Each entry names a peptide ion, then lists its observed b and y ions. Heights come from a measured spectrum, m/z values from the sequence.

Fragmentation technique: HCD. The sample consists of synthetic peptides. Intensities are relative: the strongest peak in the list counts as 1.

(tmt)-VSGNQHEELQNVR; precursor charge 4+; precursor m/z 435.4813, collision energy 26
> 175.119:0.140 <y1>
> 274.187:0.130 <y2>
> 388.230:0.520 <y3>
> 416.271:0.030 <b2>
> 426.730:0.090 <b6^2+>
> 473.292:0.010 <b3>
> 491.251:0.220 <b7^2+>
> 516.289:0.210 <y4>
> 555.773:1.000 <b8^2+>
> 587.335:0.010 <b4>
> 612.315:0.330 <b9^2+>
> 629.373:0.020 <y5>
> 662.324:0.030 <y11^2+>
> 676.344:0.050 <b10^2+>
> 715.394:0.030 <b5>
> 733.365:0.010 <b11^2+>
> 758.416:0.020 <y6>
> 852.453:0.020 <b6>
> 887.458:0.010 <y7>

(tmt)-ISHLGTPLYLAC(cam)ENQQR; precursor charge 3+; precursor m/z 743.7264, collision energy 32
> 175.119:0.276 <y1>
> 284.176:0.310 <b3^2+>
> 303.178:0.092 <y2>
> 340.718:0.161 <b4^2+>
> 343.254:0.115 <b1>
> 369.229:0.414 <b5^2+>
> 417.680:0.034 <y6^2+>
> 419.753:0.517 <b6^2+>
> 430.286:0.172 <b2>
> 431.236:0.069 <y3>
> 453.198:0.011 <y7^2+>
> 468.279:0.126 <b7^2+>
> 509.740:0.011 <y8^2+>
> 524.821:0.689 <b8^2+>
> 545.279:0.264 <y4>
> 567.345:0.736 <b3>
> 606.353:0.333 <b9^2+>
> 662.895:0.092 <b10^2+>
> 674.322:0.230 <y5>
> 680.429:0.264 <b4>
> 696.340:0.034 <y11^2+>
> 737.451:0.241 <b5>
> 834.352:0.609 <y6>
> 838.498:0.483 <b6>
> 905.389:1.000 <y7>
> 1018.473:0.575 <y8>
> 1048.635:0.069 <b8>
> 1181.537:0.368 <y9>
> 1211.699:0.023 <b9>
> 1294.621:0.069 <y10>
> 1391.674:0.149 <y11>
> 1549.743:0.023 <y13>

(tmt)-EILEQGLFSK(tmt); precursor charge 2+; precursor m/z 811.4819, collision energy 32
> 359.213:1.000 <b1>
> 376.276:0.450 <y1>
> 463.308:0.580 <y2>
> 472.297:0.820 <b2>
> 585.381:0.530 <b3>
> 610.376:0.580 <y3>
> 714.424:0.680 <b4>
> 723.460:0.180 <y4>
> 780.482:0.630 <y5>
> 842.482:0.370 <b5>
> 899.504:0.370 <b6>
> 908.540:0.470 <y6>
> 1012.588:0.340 <b7>
> 1037.583:0.430 <y7>
> 1150.667:0.460 <y8>
> 1159.656:0.190 <b8>
> 1246.688:0.080 <b9>
> 1263.751:0.270 <y9>